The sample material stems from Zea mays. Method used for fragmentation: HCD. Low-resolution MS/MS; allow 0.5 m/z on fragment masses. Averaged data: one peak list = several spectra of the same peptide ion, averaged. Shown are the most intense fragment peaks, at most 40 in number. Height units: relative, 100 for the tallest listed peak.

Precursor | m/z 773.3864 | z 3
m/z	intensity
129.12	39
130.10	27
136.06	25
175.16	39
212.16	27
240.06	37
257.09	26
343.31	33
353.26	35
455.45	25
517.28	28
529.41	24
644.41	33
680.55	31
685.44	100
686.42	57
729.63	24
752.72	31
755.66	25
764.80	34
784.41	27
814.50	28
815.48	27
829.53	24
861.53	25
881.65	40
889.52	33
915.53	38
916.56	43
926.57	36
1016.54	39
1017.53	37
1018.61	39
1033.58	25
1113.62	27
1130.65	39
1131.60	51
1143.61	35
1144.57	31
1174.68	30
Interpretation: QQLQSLM[Oxidation]ETLNTTEPHYIR, probability 90%
Mods: oxidation on M7
Chemical formula: C99H160N28O34S
Calculated mass: 2317.1372 Da
Share of listed intensity explained: 39%
Bond coverage: 7 of 18
Ions assigned: y(1) 175.16 | y(5) 685.44 | y(5)²⁺ 343.31 | y(6) 814.50 | y(7) 915.53 | y(8) 1016.54 | y(9) 1130.65 | b(2) 257.09 | b(13)²⁺ 752.72 | y(9)-NH3 1113.62 | b(3)-NH3 353.26 | b(9)-H2O²⁺ 529.41 | immonium Y 136.06 | y(5) M+1 686.42